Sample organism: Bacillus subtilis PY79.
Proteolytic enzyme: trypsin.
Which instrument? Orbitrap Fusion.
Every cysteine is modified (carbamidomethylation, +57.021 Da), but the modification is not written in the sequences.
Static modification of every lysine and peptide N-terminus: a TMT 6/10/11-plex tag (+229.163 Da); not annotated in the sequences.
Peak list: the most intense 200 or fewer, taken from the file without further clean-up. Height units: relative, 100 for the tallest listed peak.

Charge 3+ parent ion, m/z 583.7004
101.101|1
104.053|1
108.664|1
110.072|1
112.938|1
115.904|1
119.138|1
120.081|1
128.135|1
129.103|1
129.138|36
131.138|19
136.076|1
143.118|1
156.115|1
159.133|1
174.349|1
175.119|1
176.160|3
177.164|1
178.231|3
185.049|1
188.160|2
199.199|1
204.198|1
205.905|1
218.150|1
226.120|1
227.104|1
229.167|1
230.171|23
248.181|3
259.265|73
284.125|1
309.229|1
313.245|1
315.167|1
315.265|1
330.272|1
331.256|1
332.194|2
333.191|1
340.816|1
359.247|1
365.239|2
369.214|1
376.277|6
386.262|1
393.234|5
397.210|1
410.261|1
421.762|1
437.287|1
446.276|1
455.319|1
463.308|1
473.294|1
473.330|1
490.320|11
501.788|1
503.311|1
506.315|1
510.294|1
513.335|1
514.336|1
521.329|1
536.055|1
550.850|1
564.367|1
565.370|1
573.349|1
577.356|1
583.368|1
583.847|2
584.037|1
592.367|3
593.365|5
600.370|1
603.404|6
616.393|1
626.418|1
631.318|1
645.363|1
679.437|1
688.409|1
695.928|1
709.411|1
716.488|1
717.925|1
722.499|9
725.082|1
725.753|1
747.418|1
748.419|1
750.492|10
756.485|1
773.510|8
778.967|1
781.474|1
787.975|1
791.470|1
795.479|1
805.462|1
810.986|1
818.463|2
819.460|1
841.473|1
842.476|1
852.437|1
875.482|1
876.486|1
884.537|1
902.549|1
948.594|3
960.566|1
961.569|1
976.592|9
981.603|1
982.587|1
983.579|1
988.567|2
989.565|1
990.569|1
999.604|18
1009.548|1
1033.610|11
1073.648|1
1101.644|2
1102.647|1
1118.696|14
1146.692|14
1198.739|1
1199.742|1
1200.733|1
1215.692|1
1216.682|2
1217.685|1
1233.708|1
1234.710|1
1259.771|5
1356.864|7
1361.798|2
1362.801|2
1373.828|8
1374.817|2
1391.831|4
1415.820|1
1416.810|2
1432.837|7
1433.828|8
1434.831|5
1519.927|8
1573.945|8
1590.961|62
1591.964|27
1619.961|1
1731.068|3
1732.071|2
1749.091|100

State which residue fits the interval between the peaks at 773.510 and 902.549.
The residue mass of glutamate (E) is 129.043, which matches the gap of 129.039.

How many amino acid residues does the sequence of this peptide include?
9 residues in total.

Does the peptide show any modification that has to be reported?
None to report.

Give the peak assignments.
y1 +K at 376.277 | y2 +N at 490.320 | y3 +I at 603.404 | y4 +L at 716.488 | y5 +G at 773.510 | y6 +E at 902.549 | y7 +P at 999.604 | y8 +K at 1356.864 | b1 +Y at 393.234 | b2 +K at 750.492 | b4 +PE at 976.592 | b5 +G at 1033.610 | b6 +L at 1146.692 | b7 +I at 1259.771 | b8 +N at 1373.828 | y1-NH3 at 359.247 | y2-NH3 at 473.294 | y5-NH3 at 756.485 | y6-H2O at 884.537 | y7-H2O at 981.603 | y7-NH3 at 982.587 | a1 at 365.239 | a2 at 722.499 | a4 at 948.594 | a6 at 1118.696 | precursor at 1749.091 | internal PEG at 284.125 | internal PEGL at 397.210 | internal PEGLI at 510.294 | Imm-Y at 136.076 | cleaved tag at 230.171 | reporter ion at 128.135 | reporter ion at 129.138 | reporter ion at 131.138

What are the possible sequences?
YKPEGLINK
Probability correct: 99%

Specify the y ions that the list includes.
y1, y2, y3, y4, y5, y6, y7 and y8.